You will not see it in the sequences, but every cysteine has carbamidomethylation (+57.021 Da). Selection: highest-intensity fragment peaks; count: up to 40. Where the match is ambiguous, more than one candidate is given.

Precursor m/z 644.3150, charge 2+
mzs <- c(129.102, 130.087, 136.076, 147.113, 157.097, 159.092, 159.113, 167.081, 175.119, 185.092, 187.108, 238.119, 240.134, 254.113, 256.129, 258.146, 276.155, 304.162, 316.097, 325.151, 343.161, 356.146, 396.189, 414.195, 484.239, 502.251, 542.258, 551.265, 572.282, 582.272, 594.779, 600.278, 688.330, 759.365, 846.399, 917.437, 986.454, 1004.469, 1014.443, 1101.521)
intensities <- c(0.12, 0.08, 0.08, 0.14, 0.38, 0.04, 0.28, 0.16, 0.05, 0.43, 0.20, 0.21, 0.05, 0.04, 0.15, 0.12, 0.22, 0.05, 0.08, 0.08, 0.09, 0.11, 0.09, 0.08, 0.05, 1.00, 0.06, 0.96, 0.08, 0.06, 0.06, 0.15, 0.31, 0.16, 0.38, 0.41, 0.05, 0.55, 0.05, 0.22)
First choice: VSPSASAWPEEK, 0.99
PTMs: none
Molecular formula: C57H86N14O20
Precursor error: +0.9 ppm
Matched intensity: 90%
Organism: Homo sapiens
Cleavage: one end was not made by the enzyme
Order not shown by the fragments: P9-E10
Annotation:
ion	m/z
y1-H2O	129.102
y1-NH3	130.087
y1	147.113
SP-CO internal	157.097
immonium W	159.092
a2	159.113
SP-H2O internal	167.081
SP internal	185.092
b2	187.108
PSA-H2O internal	238.119
PSA internal	256.129
y2-H2O	258.146
y2	276.155
SPSA internal	343.161
PEE internal	356.146
y4-H2O	484.239
y4	502.251
y10-H2O^2+	542.258
y10^2+	551.265
y11^2+	594.779
PSASAW internal	600.278
y5	688.330
y6	759.365
y7	846.399
y8	917.437
y9-H2O	986.454
y9	1004.469
y10	1101.521

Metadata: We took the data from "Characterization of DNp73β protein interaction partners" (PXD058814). Derived from Homo sapiens. Peptides were produced with trypsin as the protease. Peptides were fragmented with HCD and the spectra were recorded on Q Exactive HF.